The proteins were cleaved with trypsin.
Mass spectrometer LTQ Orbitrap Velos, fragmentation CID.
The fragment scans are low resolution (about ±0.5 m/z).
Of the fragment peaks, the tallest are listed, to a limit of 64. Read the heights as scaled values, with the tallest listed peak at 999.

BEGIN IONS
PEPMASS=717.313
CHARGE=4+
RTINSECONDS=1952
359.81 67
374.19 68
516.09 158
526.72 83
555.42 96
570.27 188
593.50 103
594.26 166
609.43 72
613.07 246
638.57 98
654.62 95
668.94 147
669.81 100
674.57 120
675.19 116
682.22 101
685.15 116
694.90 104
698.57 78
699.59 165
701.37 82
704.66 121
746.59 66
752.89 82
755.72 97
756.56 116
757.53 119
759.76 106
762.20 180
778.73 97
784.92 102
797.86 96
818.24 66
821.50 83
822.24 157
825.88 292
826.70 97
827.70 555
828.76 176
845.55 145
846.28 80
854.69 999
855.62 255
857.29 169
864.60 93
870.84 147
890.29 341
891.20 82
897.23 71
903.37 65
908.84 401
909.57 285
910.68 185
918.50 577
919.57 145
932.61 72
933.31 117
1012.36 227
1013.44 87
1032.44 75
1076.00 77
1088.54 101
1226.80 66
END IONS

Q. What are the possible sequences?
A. AADEESLEGEGAGGADAAEESSGTKRDEK
Estimated confidence: 0.99

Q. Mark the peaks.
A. {"y3-NH3": 374.19, "b5": 516.09, "y17^3": 570.27, "y5": 675.19, "y14^2": 762.20, "y15^2": 797.86, "y16^2": 825.88, "y25^3": 827.70, "b8 or y17-H2O^2": 845.55, "y17^2": 854.69, "y18^2": 890.29, "y27^3": 908.84, "y19^2": 918.50, "y28^3": 932.61, "y22^2": 1076.00, "b11": 1088.54}

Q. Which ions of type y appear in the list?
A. y5, y14, y15, y16, y17, y18, y19, y22, y25, y27 and y28.

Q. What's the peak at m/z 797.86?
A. The peak at m/z 797.86 is the ion y15^2, which here means the last 15 residues (ADAAEESSGTKRDEK), charge 2+.